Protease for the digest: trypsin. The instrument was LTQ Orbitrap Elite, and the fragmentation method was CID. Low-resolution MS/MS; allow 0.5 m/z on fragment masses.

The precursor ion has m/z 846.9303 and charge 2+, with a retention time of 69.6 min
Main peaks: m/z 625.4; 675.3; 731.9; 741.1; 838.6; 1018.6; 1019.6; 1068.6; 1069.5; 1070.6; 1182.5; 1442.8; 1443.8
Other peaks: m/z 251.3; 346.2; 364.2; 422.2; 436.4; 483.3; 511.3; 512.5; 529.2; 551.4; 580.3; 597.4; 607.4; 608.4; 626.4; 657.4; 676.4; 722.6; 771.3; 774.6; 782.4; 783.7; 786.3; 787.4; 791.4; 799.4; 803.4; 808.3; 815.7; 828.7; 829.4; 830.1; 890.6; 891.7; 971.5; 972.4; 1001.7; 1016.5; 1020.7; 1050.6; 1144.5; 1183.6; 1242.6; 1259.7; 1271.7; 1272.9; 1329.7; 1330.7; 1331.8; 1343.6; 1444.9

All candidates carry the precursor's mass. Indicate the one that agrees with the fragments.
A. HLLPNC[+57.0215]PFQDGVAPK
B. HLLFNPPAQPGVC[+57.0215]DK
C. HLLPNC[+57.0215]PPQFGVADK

Option B, HLLFNPPAQPGVC[+57.0215]DK.

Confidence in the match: confident
What each peak is:
m/z 251.3: b2
m/z 346.2: b3-H2O
m/z 364.2: b3
m/z 422.2: y3
m/z 483.3: a4
m/z 511.3: b4
m/z 597.4: a5
m/z 607.4: b5-H2O
m/z 608.4: b5-NH3
m/z 625.4: b5
m/z 626.4: b5 13C
m/z 657.4: y6-H2O
m/z 675.3: y6
m/z 676.4: y6 13C
m/z 722.6: b6
m/z 786.3: y7-NH3
m/z 787.4: y7-NH3 13C
m/z 803.4: y7
m/z 890.6: b8
m/z 891.7: b8 13C
m/z 971.5: y9
m/z 972.4: y9 13C
m/z 1001.7: b9-NH3
m/z 1018.6: b9
m/z 1019.6: b9 13C
m/z 1050.6: y10-H2O
m/z 1068.6: y10
m/z 1069.5: y10 13C
m/z 1182.5: y11
m/z 1183.6: y11 13C
m/z 1271.7: b12
m/z 1272.9: b12 13C
m/z 1329.7: y12
m/z 1330.7: y12 13C
m/z 1442.8: y13
m/z 1443.8: y13 13C